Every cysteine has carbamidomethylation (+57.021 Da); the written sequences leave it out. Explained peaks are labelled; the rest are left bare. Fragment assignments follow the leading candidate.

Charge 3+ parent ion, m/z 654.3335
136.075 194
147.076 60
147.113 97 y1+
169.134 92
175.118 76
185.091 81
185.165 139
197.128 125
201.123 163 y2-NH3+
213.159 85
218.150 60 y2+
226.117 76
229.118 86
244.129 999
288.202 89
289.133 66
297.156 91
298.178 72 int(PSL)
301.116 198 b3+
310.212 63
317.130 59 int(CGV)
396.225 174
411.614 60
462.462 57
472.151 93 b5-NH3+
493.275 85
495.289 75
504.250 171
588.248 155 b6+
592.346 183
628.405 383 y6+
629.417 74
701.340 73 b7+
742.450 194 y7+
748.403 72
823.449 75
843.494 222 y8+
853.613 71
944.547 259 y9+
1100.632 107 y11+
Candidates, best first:
* ANDMGVICGVTTNPSLIAK, probability 0.99
Mods: only the fixed ones | Formula: C82H141N23O28S2 | Calculated monoisotopic mass: 1959.9758 Da | Cleavages seen: 10 of 18 | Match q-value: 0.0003 | Neutral mass: 1959.979 Da | Order not fixed by the main ion series: A1-D3, M4-V6, G9-V10, P14-I17

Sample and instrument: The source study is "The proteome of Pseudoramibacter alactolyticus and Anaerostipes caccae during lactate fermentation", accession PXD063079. Organisms in this study: Anaerostipes caccae and Pseudoramibacter alactolyticus. Sample conditions: material: cells; time: mid-exponential phase. Proteins were proteolysed with trypsin. Instrument used: Q Exactive. Fragmentation used: HCD.